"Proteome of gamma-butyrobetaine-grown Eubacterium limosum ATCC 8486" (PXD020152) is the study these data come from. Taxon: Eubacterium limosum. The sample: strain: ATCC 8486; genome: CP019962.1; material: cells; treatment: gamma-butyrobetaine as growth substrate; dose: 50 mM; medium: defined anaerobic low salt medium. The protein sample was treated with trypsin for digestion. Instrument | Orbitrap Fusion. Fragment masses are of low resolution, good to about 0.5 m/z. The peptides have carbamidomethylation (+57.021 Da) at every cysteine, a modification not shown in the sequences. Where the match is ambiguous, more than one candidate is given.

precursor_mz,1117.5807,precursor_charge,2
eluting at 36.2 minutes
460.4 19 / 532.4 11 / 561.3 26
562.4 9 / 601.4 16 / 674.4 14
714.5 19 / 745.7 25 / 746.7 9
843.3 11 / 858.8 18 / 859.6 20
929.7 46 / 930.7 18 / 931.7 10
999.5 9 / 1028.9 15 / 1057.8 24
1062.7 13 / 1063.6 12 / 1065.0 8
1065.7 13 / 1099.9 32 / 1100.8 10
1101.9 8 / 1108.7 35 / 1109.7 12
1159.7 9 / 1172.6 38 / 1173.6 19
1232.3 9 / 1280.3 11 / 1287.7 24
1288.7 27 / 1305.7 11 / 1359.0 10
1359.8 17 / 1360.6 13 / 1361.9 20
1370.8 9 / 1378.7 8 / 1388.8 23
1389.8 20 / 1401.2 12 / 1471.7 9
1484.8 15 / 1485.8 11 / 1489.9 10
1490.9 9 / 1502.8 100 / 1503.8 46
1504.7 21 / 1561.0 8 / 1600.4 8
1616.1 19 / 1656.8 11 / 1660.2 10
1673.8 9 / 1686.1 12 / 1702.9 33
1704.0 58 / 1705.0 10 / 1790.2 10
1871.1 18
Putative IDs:
- GVDFISINTDN[Deamidated]QALALTLAEK: 90%
- GVDFISINTDNQ[Deamidated]ALALTLAEK: 5%
The fragments leave the site open.
Mods: deamidation on N11; Formula: C98H160N24O35; Calculated monoisotopic mass: 2233.1478 Da; Matched intensity: 69%; Backbone bonds with an ion: 13 of 20; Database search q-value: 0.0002; Precursor neutral mass: 2233.147 Da
Peak assignments, assuming the first: 460.4 (y4) | 532.4 (b5) | 561.3 (y5) | 562.4 (y5 isotope) | 601.4 (b6-H2O) | 674.4 (y6) | 714.5 (b7-H2O) | 745.7 (y7) | 746.7 (y7 isotope) | 858.8 (y8) | 929.7 (y9) | 930.7 (y9 isotope) | 1057.8 (y10) | 1062.7 (b10) | 1108.7 (parent-H2O^2+) | 1159.7 (b11-H2O) | 1172.6 (y11) | 1173.6 (y11 isotope) | 1287.7 (y12) | 1288.7 (b12-NH3) | 1305.7 (b12) | 1359.8 (b13-NH3) | 1360.6 (b13-NH3 isotope) | 1370.8 (y13-H2O) | 1388.8 (y13) | 1389.8 (y13 isotope) | 1471.7 (b14-H2O) | 1484.8 (y14-H2O) | 1485.8 (y14-H2O isotope) | 1489.9 (b14) | 1490.9 (b14 isotope) | 1502.8 (y14) | 1503.8 (y14 isotope) | 1561.0 (b15) | 1616.1 (y15) | 1656.8 (b16-NH3) | 1673.8 (b16) | 1702.9 (y16) | 1871.1 (b18-NH3)